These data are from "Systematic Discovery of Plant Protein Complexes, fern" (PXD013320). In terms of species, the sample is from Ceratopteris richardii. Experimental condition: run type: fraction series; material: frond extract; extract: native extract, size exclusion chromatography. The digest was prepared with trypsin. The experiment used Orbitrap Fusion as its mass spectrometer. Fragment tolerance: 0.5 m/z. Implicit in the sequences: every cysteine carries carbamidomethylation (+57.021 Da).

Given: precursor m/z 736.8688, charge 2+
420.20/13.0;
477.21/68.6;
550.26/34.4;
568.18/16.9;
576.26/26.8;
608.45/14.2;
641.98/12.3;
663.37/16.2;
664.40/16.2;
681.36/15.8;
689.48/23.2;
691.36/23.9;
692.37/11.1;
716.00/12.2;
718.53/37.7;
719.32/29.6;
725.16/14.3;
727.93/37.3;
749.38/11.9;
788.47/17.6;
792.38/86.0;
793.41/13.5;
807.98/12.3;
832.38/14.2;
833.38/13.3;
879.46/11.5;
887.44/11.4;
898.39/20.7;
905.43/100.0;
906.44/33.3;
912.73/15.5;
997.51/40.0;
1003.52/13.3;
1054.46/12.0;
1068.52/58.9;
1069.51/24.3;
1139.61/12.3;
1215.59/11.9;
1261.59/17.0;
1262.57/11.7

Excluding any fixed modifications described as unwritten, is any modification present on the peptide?
None to report.

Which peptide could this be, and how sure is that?
EGAFYITDLQSTK (firm)

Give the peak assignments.
b5-H2O (550.26); b5 (568.18); y5 (576.26); y10 2+ (608.45); b6-H2O or y12-H2O 2+ (663.37); b6 (681.36); y6 (691.36); y6 M+1 (692.37); p-H2O 2+ (727.93); y7 (792.38); y7 M+1 (793.41); y8-H2O (887.44); y8 (905.43); y8 M+1 (906.44); y9 (1068.52); y9 M+1 (1069.51); y10 (1215.59)

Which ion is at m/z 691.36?
m/z 691.36 represents y6, namely the last 6 residues (DLQSTK), charge 1+.

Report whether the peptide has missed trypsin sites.
No site was missed.

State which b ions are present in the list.
b5 and b6.

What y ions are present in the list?
y5, y6, y7, y8, y9 and y10.